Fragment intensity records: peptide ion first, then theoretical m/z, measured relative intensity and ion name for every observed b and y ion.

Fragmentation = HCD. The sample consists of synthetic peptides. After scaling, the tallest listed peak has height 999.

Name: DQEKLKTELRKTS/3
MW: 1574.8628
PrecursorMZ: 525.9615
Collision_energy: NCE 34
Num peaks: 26
106.0499 168 y1
207.0975 109 y2
244.0928 581 b2
302.6925 349 y5^2
335.1925 43 y3
373.1354 152 b3
417.7376 335 y7^2
422.2322 50 b7^2
481.7851 330 y8^2
486.7535 29 b8^2
491.2936 297 y4
501.2303 53 b4
538.3271 405 y9^2
602.3746 599 y10^2
604.3777 340 y5
614.3144 119 b5
621.3461 25 b10^2
666.8959 999 y11^2
685.3936 126 b11^2
730.9252 29 y12^2
733.4203 302 y6
735.9174 75 b12^2
742.4094 70 b6
834.4680 491 y7
962.5629 111 y8
1075.6470 76 y9

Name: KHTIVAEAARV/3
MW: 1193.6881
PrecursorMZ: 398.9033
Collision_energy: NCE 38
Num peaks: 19
118.0863 21 y1
133.5842 3 b2^2
184.1080 26 b3^2
208.6344 18 y4^2
240.6501 12 b4^2
266.1612 451 b2
273.1557 5 y5^2
274.1874 107 y2
325.7029 4 b6^2
345.2245 361 y3
367.2088 272 b3
416.2616 999 y4
480.2929 183 b4
545.3042 571 y5
579.3613 33 b5
616.3413 671 y6
650.3984 20 b6
715.4097 64 y7
929.5414 4 y9

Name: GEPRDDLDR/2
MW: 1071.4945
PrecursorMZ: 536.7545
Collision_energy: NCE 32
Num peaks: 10
175.1190 253 y1
187.0713 47 b2
403.2299 129 y3
443.7225 999 y7^2
518.2569 56 y4
555.2521 31 b5
633.2839 47 y5
670.2791 106 b6
783.3632 15 b7
898.3901 190 b8

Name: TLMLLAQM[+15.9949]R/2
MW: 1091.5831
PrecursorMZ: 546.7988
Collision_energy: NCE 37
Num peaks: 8
175.1190 172 y1
215.1390 999 b2
346.1795 226 b3
450.2129 89 y3
521.2501 393 y4
634.3341 435 y5
747.4182 268 y6
878.4587 245 y7

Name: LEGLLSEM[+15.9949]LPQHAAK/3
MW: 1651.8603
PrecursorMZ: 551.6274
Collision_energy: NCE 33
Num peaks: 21
145.0972 158 y3^2
147.1128 390 y1
218.1499 114 y2
243.1339 524 b2
289.1870 109 y3
300.1554 416 b3
326.1823 50 y6^2
413.2395 56 b4
426.2459 163 y4
456.2420 89 y8^2
564.2793 320 y10^2
620.8214 300 y11^2
651.3573 999 y6
677.3634 59 y12^2
705.8741 326 y13^2
742.3981 104 b7
764.4413 226 y7
770.3954 101 y14^2
911.4767 198 y8
1040.5193 84 y9
1127.5514 257 y10

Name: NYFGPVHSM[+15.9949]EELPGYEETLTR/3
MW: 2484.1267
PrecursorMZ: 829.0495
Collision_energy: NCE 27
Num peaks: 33
175.1190 27 y1
278.1135 244 b2
389.2507 18 y3
425.1819 165 b3
456.2271 13 y7^2
482.2034 24 b4
490.2984 56 y4
533.2642 999 y9^2
589.8062 47 y10^2
619.3409 87 y5
654.2717 119 b11^2
710.8137 44 b12^2
748.3835 130 y6
787.8508 6 b14^2
815.3835 16 b7
869.3825 6 b15^2
902.4155 12 b8
904.4120 69 y15^2
911.4469 90 y7
968.4683 207 y8
1002.4726 83 y17^2
1030.9833 261 y18^2
1049.4509 14 b9
1065.5211 969 y9
1104.5176 547 y19^2
1178.6052 55 y10
1186.0492 10 y20^2
1307.5361 114 b11
1420.6201 179 b12
1436.6903 13 y12
1583.7257 6 y13
1670.7578 22 y14
1807.8167 5 y15

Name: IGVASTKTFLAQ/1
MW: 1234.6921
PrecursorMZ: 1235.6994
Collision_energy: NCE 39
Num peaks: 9
147.0764 86 y1
171.1128 478 b2
270.1812 999 b3
331.1976 123 y3
341.2183 310 b4
529.2980 88 b6
657.3930 121 b7
758.4407 284 b8
905.5091 96 b9